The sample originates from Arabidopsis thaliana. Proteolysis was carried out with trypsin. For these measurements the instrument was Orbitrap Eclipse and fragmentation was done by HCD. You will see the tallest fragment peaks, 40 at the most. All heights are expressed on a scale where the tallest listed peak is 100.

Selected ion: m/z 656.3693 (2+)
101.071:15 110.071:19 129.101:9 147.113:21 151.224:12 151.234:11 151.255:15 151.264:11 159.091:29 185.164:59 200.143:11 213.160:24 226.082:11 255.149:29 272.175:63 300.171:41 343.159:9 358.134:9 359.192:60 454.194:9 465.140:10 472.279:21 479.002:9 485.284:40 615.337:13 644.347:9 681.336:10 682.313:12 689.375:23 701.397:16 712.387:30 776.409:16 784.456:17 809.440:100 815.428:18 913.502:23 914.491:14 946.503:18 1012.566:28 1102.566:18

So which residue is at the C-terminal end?
Lysine (K)

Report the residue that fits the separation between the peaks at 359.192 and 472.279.
They sit 113.087 apart, and that matches leucine or isoleucine (L/I) (residue mass 113.084).

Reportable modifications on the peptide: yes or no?
No, none to report.

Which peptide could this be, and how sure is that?
WLVEGGVVLPDK
Match confidence: 0.99

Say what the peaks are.
272.175 [a2+]; 359.192 [y3+]; 300.171 [b2+]; 159.091 [immonium W]; 1012.566 [y10+]; 913.502 [y9+]; 472.279 [y4+]; 147.113 [y1+]; 784.456 [y8+]; 129.101 [y1-H2O+]; 343.159 [int VEGG]

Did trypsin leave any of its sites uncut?
The peptide contains none.